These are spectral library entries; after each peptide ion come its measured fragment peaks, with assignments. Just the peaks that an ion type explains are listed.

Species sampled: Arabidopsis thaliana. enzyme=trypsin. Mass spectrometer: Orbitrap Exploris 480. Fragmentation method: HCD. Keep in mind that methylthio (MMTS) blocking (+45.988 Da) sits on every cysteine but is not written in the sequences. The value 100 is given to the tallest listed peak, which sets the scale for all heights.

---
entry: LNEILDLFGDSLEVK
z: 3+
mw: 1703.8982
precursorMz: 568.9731
mz_array: [120.081, 129.103, 201.125, 246.182, 357.179, 470.264, 575.341, 681.354, 690.370, 698.374, 747.394, 894.461]
intensity_array: [100, 11, 9, 14, 33, 8, 10, 9, 11, 15, 45, 12]
annotation: ["immonium F", "y(1)-H2O", "int. SL", "y(2)", "b(3)", "b(4)", "y(5)", "b(6)-NH3", "y(6)", "b(6)", "y(7)", "y(8)"]
Reliability: very strong

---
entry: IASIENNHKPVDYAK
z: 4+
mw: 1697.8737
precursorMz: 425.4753
mz_array: [129.103, 130.087, 136.076, 147.113, 157.134, 185.129, 201.124, 218.151, 381.214, 496.243, 593.303, 648.822, 649.324, 657.827, 692.364, 714.369, 757.886, 820.462]
intensity_array: [81, 50, 33, 100, 37, 20, 19, 16, 51, 11, 17, 28, 31, 53, 55, 19, 23, 16]
annotation: ["y(1)-H2O", "y(1)-NH3", "immonium Y", "y(1)", "a(2)", "b(2)", "y(2)-NH3", "y(2)", "y(3)", "y(4)", "y(10) 2+", "y(11)-H2O 2+", "y(11)-H2O 2+ isotope", "y(11) 2+", "y(6)", "y(12) 2+", "y(13) 2+", "y(7)"]
Reliability: very strong

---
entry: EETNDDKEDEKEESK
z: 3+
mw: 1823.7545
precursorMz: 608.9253
mz_array: [129.103, 147.114, 216.099, 231.098, 234.146, 241.083, 259.095, 366.184, 375.190, 561.268, 602.927, 618.787, 676.299, 724.812, 733.321, 774.844, 775.334, 783.846, 993.440]
intensity_array: [100, 47, 29, 62, 64, 46, 29, 48, 35, 41, 84, 45, 65, 53, 57, 29, 40, 86, 33]
annotation: ["y(1)-H2O", "y(1)", "int. TN", "a(2)", "y(2)", "b(2)-H2O", "b(2)", "y(6)-H2O 2+", "y(6) 2+", "y(9) 2+", "parent-H2O 3+", "y(10) 2+", "y(11) 2+", "y(12)-NH3 2+", "y(12) 2+", "y(13)-H2O 2+", "y(13)-NH3 2+", "y(13) 2+", "y(8)"]
Reliability: very strong

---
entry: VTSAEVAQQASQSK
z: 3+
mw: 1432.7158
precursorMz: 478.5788
mz_array: [129.103, 131.082, 159.077, 173.129, 200.104, 201.087, 201.124, 216.098, 229.119, 234.145, 270.146, 288.120, 345.178, 362.204, 379.694, 387.189, 389.168, 449.235, 470.228, 488.236, 520.274, 587.305, 630.327, 631.302, 648.333, 759.365, 776.389, 830.409, 847.431]
intensity_array: [28, 27, 28, 61, 30, 18, 51, 17, 14, 31, 15, 50, 20, 19, 19, 19, 28, 66, 20, 46, 100, 30, 16, 49, 63, 54, 25, 20, 39]
annotation: ["y(1)-H2O", "int. SA-CO", "int. SA", "a(2)", "int. AQ", "int. AE", "b(2)", "int. SQ", "int. EV", "y(2)", "b(3)-H2O", "int. SAE", "y(3)-NH3", "y(3)", "y(7)-H2O 2+", "int. SAEV", "int. TSAE", "y(4)", "b(5)-H2O", "b(5)", "y(5)", "b(6)", "y(6)-H2O", "y(6)-NH3", "y(6)", "y(7)-NH3", "y(7)", "y(8)-NH3", "y(8)"]
Reliability: very strong

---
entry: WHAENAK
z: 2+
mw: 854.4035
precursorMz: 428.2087
mz_array: [129.103, 130.087, 147.113, 159.092, 315.130, 324.147, 332.193, 335.170, 419.697, 461.237, 532.274, 621.244, 669.331, 692.282, 709.305]
intensity_array: [100, 13, 19, 34, 4, 14, 5, 50, 34, 5, 40, 9, 18, 9, 4]
annotation: ["y(1)-H2O", "y(1)-NH3", "y(1)", "immonium W", "int. AEN", "b(2)", "y(3)", "y(6) 2+", "parent-NH3 2+", "y(4)", "y(5)", "b(5)-NH3", "y(6)", "b(6)-NH3", "b(6)"]
Reliability: very strong

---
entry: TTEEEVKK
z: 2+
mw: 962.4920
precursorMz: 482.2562
mz_array: [129.103, 130.087, 147.113, 175.108, 185.093, 203.103, 228.172, 231.098, 241.082, 257.198, 259.093, 275.209, 314.136, 358.163, 370.126, 372.202, 374.277, 381.206, 388.137, 422.725, 431.731, 473.250, 485.311, 487.206, 489.184, 503.321, 572.220, 590.230, 614.354, 632.364, 743.395, 761.406, 862.454]
intensity_array: [56, 65, 27, 76, 26, 47, 12, 10, 7, 5, 8, 26, 10, 5, 9, 6, 14, 4, 18, 6, 21, 7, 6, 5, 5, 11, 4, 4, 6, 42, 21, 100, 32]
annotation: ["y(1)-H2O", "y(1)-NH3", "y(1)", "a(2)", "b(2)-H2O", "b(2)", "int. VK", "int. TE", "int. EE-H2O", "y(2)-H2O", "int. EE", "y(2)", "b(3)-H2O", "int. EEV", "int. EEE-H2O", "y(6)-H2O 2+", "y(3)", "y(6) 2+", "int. EEE", "y(7)-H2O 2+", "y(7) 2+", "parent-H2O 2+", "y(4)-H2O", "int. EEEV", "int. TEEE", "y(4)", "b(5)-H2O", "b(5)", "y(5)-H2O", "y(5)", "y(6)-H2O", "y(6)", "y(7)"]
Reliability: strong